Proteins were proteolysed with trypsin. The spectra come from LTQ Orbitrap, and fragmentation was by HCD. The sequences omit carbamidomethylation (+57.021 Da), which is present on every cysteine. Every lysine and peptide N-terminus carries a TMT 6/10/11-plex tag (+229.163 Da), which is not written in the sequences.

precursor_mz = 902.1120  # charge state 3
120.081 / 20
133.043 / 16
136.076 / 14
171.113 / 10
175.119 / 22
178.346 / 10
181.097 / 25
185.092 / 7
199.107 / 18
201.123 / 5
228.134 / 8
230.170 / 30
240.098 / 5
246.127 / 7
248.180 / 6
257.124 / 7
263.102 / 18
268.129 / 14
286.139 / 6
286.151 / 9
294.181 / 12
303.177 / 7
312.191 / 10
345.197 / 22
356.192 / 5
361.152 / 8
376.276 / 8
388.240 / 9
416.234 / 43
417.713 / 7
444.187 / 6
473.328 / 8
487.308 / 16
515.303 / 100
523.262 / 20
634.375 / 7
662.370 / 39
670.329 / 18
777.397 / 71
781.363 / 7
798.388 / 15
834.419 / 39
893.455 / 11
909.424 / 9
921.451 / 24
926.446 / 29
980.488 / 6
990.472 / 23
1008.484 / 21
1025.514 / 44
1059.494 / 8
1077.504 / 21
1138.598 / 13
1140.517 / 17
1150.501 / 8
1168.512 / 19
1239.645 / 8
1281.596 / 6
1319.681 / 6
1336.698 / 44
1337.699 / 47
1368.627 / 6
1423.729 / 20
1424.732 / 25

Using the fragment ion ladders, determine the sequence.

The uncharged mass of the precursor at m/z 902.1120 (3+) is 2703.314 Da.

y series read C-terminus first; origin at water plus a proton (19.018):
y1 175.119: +156.101 = R
y2 303.177: +128.058 = Q
y4 523.262: +220.085 = perhaps G + Y (order unknown)
y5 670.329: +147.067 = F
y6 798.388: +128.059 = Q
y7 926.446: +128.058 = Q
y8 1025.514: +99.068 = V
y9 1138.598: +113.084 = L/I
y10 1239.645: +101.047 = T
y11 1336.698: +97.053 = P
y12 1423.729: +87.031 = S
Last y ion to MH+: 1280.59 = a stretch that the mass alone does not identify

b series, N-terminal end first, starting from the mass of a proton (1.007):
b1 345.197: +344.190 = D with the terminal +229.16
b2 416.234: +71.037 = A
b3 515.303: +99.069 = V
b4 662.370: +147.067 = F
b5 777.397: +115.027 = D
b6 834.419: +57.022 = G
b7 921.451: +87.032 = S
b8 1008.484: +87.033 = S
b9 1168.512: +160.028 = C(+57.02)
b10 1281.596: +113.084 = L/I
b11 1368.627: +87.031 = S

Reading, N- to C-terminus: DAVFDGSSCLSPTLVQQF<gap 220.085>QR (unresolved stretches are given as masses). Mass does not tell L from I, so L stands for either.

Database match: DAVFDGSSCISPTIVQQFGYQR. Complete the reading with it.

GY accounts for the 220.085 gap (calc. 220.085).
Its calculated mass is 2703.317 Da, and the precursor gives 2703.314.

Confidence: secure, 99%
Assignments:
- 120.081: imm. F
- 133.043: imm. C(cam)
- 136.076: imm. Y
- 171.113: int. AV
- 175.119: y1
- 181.097: int. PT-H2O
- 185.092: int. SP
- 199.107: int. PT
- 201.123: int. IS
- 228.134: int. VQ
- 230.170: intact tag
- 257.124: int. QQ
- 263.102: int. FD
- 268.129: int. SPT-H2O
- 286.139: int. SPT
- 286.151: y2-NH3
- 294.181: int. PTI-H2O
- 303.177: y2
- 312.191: int. PTI
- 345.197: b1
- 356.192: int. VQQ
- 361.152: int. SCI
- 388.240: a2
- 416.234: b2
- 487.308: a3
- 515.303: b3
- 523.262: y4
- 634.375: a4
- 662.370: b4
- 670.329: y5
- 777.397: b5
- 781.363: y6-NH3
- 798.388: y6
- 834.419: b6
- 893.455: a7
- 909.424: y7-NH3
- 921.451: b7
- 926.446: y7
- 980.488: a8
- 990.472: b8-H2O
- 1008.484: b8
- 1025.514: y8
- 1138.598: y9
- 1140.517: a9
- 1150.501: b9-H2O
- 1168.512: b9
- 1239.645: y10
- 1281.596: b10
- 1319.681: y11-NH3
- 1336.698: y11
- 1337.699: y11 iso1
- 1368.627: b11
- 1423.729: y12
- 1424.732: y12 iso1